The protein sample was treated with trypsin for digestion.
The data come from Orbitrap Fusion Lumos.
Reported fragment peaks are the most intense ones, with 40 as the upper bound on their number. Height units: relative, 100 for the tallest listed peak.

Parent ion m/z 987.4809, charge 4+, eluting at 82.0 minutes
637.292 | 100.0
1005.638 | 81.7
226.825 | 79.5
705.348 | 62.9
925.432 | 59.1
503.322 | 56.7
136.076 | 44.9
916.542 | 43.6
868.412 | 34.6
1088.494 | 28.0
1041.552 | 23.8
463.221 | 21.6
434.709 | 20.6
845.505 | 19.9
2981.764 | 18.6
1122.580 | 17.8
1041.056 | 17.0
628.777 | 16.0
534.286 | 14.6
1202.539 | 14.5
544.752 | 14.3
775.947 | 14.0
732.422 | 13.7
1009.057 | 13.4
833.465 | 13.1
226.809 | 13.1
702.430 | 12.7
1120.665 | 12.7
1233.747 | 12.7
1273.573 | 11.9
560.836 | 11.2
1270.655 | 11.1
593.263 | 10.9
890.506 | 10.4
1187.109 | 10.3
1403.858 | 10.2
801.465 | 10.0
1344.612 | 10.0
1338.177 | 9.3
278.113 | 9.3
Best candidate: (+304.21)-GGDGNYGYNAATEEYGNMIDM(+15.99)GILDPTK(+304.21)VTR
Confidence in the match: 0.98
Close rivals: n/a
Modified residues: a TMTpro tag on the N-terminus, oxidation on M21 and a TMTpro tag on K28; Formula: C157[13C]14H266N40[15N]4O58S2; Precursor mass error: -1.7 ppm; Cleavages seen: 17 of 30; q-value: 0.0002; Order not fixed by the main ion series: G1-D3, G4-N5, T12-E13, G16-I19, G22-I23, P26-R31
Peak annotations:
immonium Y: 136.08
internal NY: 278.11
y6(2+): 503.32
b3: 534.29
y7(2+): 560.84
y10(2+): 702.43
b5: 705.35
y11(2+): 775.95
y12-CH4SO(2+): 801.47
y12(2+): 833.47
b6: 868.41
b7: 925.43
y6: 1005.64
y16-CH4SO(2+): 1009.06
y16(2+): 1041.06
y16(2+) 13C: 1041.55
b8: 1088.49
y7: 1120.67
y17(2+): 1122.58
y18(2+): 1187.11
b9: 1202.54
y8: 1233.75
b10: 1273.57
b11: 1344.61
y10: 1403.86